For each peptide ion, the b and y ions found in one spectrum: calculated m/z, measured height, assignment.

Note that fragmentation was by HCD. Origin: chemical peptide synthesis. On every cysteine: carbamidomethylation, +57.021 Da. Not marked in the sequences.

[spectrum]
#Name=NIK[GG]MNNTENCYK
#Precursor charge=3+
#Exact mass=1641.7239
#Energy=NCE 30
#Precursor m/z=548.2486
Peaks
147.113 [27] <y1>
228.134 [28] <b2>
310.176 [20] <y2>
357.150 [4] <y5^2+>
407.674 [7] <y6^2+>
470.207 [25] <y3>
470.272 [13] <b3>
584.250 [87] <y4>
601.313 [9] <b4>
708.306 [72] <y10^2+>
713.292 [100] <y5>
715.356 [3] <b5>
764.848 [10] <y11^2+>
814.340 [56] <y6>
928.383 [22] <y7>
1042.426 [31] <y8>
1173.466 [9] <y9>

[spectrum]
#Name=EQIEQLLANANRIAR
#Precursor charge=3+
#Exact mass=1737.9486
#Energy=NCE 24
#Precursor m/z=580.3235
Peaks
258.108 [16] <b2>
350.714 [2] <y6^2+>
371.193 [6] <b3>
407.736 [8] <y7^2+>
443.254 [29] <y8^2+>
499.796 [42] <y9^2+>
556.338 [48] <y10^2+>
620.368 [61] <y11^2+>
684.889 [100] <y12^2+>
741.431 [70] <y13^2+>

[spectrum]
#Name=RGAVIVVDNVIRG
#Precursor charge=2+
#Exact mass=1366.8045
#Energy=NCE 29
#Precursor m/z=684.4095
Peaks
232.140 [3] <y2>
285.167 [2] <b3>
345.224 [3] <y3>
348.232 [4] <b7^2+>
384.235 [3] <b4>
405.745 [2] <b8^2+>
444.293 [2] <y4>
462.767 [6] <b9^2+>
497.319 [3] <b5>
512.301 [8] <b10^2+>
558.336 [100] <y5>
596.388 [7] <b6>
646.893 [32] <b12^2+>
673.363 [5] <y6>
695.456 [8] <b7>
772.431 [4] <y7>
810.483 [74] <b8>
871.500 [9] <y8>
924.526 [15] <b9>
984.584 [6] <y9>
1023.595 [11] <b10>
1083.652 [3] <y10>
1136.679 [5] <b11>
1154.689 [3] <y11>
1211.711 [12] <y12>

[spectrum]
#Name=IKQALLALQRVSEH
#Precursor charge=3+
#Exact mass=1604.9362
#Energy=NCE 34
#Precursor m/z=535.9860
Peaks
156.077 [100] <y1>
242.186 [32] <b2>
285.119 [8] <y2>
370.245 [24] <b3>
372.151 [15] <y3>
378.193 [2] <y6^2+>
434.735 [10] <y7^2+>
441.282 [7] <b4>
470.254 [25] <y8^2+>
471.220 [5] <y4>
526.796 [33] <y9^2+>
554.366 [4] <b5>
568.369 [2] <b10^2+>
583.338 [27] <y10^2+>
618.857 [46] <y11^2+>
627.321 [12] <y5>
667.450 [1] <b6>
682.886 [45] <y12^2+>
725.941 [1] <b13^2+>
738.487 [2] <b7>
746.933 [11] <y13^2+>
755.379 [24] <y6>
868.464 [34] <y7>
939.501 [57] <y8>
1052.585 [34] <y9>
1165.669 [16] <y10>
1236.706 [5] <y11>